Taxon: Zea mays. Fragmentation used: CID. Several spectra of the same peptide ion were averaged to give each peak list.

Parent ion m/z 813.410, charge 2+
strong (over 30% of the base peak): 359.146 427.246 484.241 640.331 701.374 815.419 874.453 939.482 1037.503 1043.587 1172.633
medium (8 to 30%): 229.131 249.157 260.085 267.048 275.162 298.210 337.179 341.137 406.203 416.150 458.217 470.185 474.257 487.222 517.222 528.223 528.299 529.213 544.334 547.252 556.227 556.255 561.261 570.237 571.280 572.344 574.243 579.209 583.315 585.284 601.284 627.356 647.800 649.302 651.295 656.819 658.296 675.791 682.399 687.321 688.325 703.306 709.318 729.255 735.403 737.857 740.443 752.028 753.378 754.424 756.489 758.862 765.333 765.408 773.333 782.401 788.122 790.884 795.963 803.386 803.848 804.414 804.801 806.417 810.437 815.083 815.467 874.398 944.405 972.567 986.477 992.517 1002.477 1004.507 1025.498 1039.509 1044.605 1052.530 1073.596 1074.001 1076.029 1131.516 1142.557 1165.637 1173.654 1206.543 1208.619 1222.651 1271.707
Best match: GSSDGGLLEGLGVPPDR
Confidence: almost certain, 99%
Mods: none | Molecular formula: C68H112N20O26 | Calculated mass: 1624.8057 Da | Intensity explained: 22% | Bonds covered: 8 of 16 | Stretches of unproven order: G1-G5, G10-L11, P14-R17
Peak identities: 484.241 is y4 | 583.315 is y5 | 640.331 is y6 | 810.437 is y8 | 939.482 is y9 | 1165.637 is y11 | 1222.651 is y12 | 574.243 is b7 | 687.321 is b8 | 986.477 is b11 | 1142.557 is b13 | 735.403 is y7-H2O | 556.227 is b7-H2O | 1025.498 is b12-H2O | 804.414 is precursor-H2O^2+ | 260.085 is internal SDG